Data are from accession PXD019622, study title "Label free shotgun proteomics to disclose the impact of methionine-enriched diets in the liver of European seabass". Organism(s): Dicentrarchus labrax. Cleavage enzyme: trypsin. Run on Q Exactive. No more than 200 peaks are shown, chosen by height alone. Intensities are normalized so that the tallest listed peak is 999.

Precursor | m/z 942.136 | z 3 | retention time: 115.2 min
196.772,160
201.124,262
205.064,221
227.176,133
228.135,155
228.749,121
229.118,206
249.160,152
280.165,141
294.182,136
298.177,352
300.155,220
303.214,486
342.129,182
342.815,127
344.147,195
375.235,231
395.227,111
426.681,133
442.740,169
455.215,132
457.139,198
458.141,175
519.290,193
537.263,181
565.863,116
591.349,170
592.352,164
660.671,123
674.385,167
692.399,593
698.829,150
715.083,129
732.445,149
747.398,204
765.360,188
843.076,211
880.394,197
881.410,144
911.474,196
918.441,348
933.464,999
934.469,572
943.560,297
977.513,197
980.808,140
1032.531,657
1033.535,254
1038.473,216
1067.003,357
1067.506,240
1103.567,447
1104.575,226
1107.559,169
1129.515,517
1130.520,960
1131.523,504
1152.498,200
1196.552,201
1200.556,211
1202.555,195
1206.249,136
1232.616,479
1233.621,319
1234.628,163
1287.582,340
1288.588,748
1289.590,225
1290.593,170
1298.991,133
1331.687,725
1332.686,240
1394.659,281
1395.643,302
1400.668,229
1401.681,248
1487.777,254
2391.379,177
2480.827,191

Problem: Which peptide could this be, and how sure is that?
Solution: LPSPPVTPGMEC(cam)AGVVEAVGEEVTDRK 98%

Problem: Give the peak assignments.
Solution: y8 933.464; y12 1331.687; y9 1032.531; b7 692.399; y8+i 934.469; y2 303.214; y11 1232.616; y10 1103.567; y20(2+) 1067.003; b3 298.177; y11+i 1233.621; b14 1394.659; y9+i 1033.535; y14 1487.777; y20(2+)+i 1067.506; y12+i 1332.686; y10+i 1104.575; int VEA 300.155; y24(3+) 843.076; y6 747.398; b10 977.513; y4 519.290; b6 591.349; b7-H2O 674.385; y11+2i 1234.628; int AGV 228.135; b3-H2O 280.165; int PPV 294.182; b4 395.227